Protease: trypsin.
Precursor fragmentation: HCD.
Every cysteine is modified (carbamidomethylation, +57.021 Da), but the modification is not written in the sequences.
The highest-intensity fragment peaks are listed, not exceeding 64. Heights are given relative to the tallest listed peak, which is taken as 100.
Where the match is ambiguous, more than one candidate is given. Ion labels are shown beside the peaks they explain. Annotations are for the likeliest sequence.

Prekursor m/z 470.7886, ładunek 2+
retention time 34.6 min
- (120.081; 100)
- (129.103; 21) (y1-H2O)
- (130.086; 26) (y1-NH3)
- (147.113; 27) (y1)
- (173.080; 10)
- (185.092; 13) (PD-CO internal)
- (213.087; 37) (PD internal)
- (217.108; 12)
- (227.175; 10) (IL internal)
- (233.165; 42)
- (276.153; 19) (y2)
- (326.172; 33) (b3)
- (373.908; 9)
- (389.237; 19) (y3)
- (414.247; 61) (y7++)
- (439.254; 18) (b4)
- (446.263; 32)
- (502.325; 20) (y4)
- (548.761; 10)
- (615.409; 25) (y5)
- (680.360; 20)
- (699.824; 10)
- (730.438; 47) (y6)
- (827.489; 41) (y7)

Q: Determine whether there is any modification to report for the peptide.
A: Modifications to report: none.

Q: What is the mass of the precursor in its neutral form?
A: 939.563 Da = 2 × (m/z − 1.00728).

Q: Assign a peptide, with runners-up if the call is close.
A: IPDILLEK (confidence 0.99)

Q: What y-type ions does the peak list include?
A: y1, y2, y3, y4, y5, y6 and y7.

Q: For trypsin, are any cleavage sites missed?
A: No, none.

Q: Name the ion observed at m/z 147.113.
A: The ion observed at m/z 147.113 is y1. It represents the last residue (K), charge 1+.

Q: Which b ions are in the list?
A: b3 and b4.